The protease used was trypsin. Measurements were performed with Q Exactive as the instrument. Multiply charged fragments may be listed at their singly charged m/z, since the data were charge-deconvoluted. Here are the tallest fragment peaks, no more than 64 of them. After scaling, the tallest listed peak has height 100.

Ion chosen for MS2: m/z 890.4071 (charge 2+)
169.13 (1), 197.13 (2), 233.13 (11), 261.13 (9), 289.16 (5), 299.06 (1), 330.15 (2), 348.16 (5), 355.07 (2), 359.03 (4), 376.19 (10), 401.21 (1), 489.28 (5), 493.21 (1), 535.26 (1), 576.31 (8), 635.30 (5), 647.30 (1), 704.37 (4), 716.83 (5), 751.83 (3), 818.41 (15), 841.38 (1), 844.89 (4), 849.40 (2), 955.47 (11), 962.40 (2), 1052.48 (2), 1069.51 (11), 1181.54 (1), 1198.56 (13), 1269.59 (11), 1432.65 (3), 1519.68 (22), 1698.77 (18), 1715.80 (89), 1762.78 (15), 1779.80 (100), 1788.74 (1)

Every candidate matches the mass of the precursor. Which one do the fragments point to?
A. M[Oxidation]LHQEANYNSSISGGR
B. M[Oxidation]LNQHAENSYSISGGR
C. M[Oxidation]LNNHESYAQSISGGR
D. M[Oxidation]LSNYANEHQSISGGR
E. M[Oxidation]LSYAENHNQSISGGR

E - M[Oxidation]LSYAENHNQSISGGR.

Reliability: confident, 99%
Interpreted peaks:
| m/z | ion |
|---|---|
| 289.16 | y3 |
| 376.19 | y4 |
| 489.28 | y5 |
| 576.31 | y6 |
| 704.37 | y7 |
| 818.41 | y8 |
| 955.47 | y9 |
| 1069.51 | y10 |
| 535.26 | y10^2+ |
| 1198.56 | y11 |
| 1269.59 | y12 |
| 635.30 | y12^2+ |
| 1432.65 | y13 |
| 716.83 | y13^2+ |
| 1519.68 | y14 |
| 261.13 | b2 |
| 348.16 | b3 |
| 962.40 | b8 |
| 1052.48 | y10-NH3 |
| 751.83 | y14-NH3^2+ |
| 197.13 | b2-CH4SO |
| 330.15 | b3-H2O |
| 493.21 | b4-H2O |
| 647.30 | b6-CH4SO |
| 233.13 | a2 |
| 1779.80 | precursor |